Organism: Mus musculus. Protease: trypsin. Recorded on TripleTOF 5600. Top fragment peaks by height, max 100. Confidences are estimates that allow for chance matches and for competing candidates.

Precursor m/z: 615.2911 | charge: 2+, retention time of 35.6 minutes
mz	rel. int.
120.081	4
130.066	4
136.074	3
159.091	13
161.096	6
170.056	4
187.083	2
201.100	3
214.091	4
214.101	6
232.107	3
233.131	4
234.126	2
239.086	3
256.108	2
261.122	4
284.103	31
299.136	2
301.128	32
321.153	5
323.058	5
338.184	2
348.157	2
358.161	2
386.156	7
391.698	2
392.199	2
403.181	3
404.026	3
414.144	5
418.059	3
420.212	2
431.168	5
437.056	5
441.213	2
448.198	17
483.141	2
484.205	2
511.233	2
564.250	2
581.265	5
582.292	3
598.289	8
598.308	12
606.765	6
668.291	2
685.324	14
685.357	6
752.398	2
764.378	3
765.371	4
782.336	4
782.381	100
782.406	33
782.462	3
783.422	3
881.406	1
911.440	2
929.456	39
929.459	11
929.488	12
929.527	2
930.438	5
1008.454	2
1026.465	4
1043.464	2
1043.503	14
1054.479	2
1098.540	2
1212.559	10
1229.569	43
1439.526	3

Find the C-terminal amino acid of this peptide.
Arginine, R.

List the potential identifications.
WNFPSPYYR
Match probability: 99%

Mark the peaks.
F immonium at 120.081; Y immonium at 136.074; W immonium at 159.091; internal-PY-CO at 233.131; internal-PY at 261.122; b2-NH3 at 284.103; b2 at 301.128; y2-NH3 at 321.153; y2 at 338.184; internal-SPY at 348.157; y6++ at 391.698; y6++ 13C at 392.199; b3-NH3 at 431.168; b3 at 448.198; y4-NH3 at 581.265; y4 at 598.308; y5-NH3 at 668.291; y5 at 685.324; y6-H2O at 764.378; y6-NH3 at 765.371; y6 at 782.381; y7-H2O at 911.440; y7 at 929.456; y8-NH3 at 1026.465; y8 at 1043.503

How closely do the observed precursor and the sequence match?
Calc. m/z 615.2905, error +0.9 ppm.